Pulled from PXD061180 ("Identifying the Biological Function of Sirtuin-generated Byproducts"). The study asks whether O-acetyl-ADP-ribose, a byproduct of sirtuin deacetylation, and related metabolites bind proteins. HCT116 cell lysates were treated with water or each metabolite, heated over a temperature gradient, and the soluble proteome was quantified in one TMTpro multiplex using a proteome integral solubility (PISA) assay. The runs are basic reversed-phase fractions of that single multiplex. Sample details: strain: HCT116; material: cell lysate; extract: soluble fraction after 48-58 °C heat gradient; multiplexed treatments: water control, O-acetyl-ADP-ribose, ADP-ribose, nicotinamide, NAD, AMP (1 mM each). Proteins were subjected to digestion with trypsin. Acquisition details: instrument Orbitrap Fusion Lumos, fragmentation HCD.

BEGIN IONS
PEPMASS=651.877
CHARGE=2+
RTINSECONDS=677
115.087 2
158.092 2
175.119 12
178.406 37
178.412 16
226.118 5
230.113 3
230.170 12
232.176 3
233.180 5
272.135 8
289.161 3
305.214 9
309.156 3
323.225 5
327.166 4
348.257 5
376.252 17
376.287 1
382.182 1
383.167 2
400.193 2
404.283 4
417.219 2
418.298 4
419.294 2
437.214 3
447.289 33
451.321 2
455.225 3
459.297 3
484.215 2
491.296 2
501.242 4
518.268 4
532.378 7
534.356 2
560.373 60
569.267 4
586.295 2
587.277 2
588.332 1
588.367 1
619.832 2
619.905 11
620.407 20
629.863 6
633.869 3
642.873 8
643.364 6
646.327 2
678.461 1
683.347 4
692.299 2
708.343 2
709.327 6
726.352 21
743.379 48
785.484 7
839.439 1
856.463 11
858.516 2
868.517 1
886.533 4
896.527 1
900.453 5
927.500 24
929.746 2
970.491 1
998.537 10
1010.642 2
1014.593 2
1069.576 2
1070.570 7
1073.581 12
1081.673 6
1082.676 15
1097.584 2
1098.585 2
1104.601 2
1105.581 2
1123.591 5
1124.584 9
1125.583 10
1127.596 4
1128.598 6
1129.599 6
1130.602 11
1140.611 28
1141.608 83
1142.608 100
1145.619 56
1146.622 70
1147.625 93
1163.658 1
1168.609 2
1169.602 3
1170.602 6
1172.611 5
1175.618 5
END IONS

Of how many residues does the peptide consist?
It contains 9 residues.

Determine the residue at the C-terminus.
R, arginine.

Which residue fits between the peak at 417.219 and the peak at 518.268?
They sit 101.049 apart, and that matches threonine (T) (residue mass 101.048).

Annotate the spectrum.
- 175.119: y1
- 289.161: y2
- 417.219: y3
- 518.268: y4
- 646.327: y5
- 743.379: y6
- 856.463: y7
- 927.500: y8
- 376.252: b1
- 447.289: b2
- 560.373: b3
- 785.484: b5
- 886.533: b6
- 1014.593: b7
- 158.092: y1-NH3
- 272.135: y2-NH3
- 400.193: y3-NH3
- 501.242: y4-NH3
- 726.352: y6-NH3
- 839.439: y7-NH3
- 868.517: b6-H2O
- 348.257: a1
- 419.294: a2
- 532.378: a3
- 642.873: parent-H2O 2+
- 643.364: parent-NH3 2+
- 309.156: PQT-H2O internal
- 327.166: PQT internal
- 455.225: PQTQ internal
- 569.267: PQTQN internal
- 305.214: whole tag

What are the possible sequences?
(+304.21)-AAIPQTQNR 99%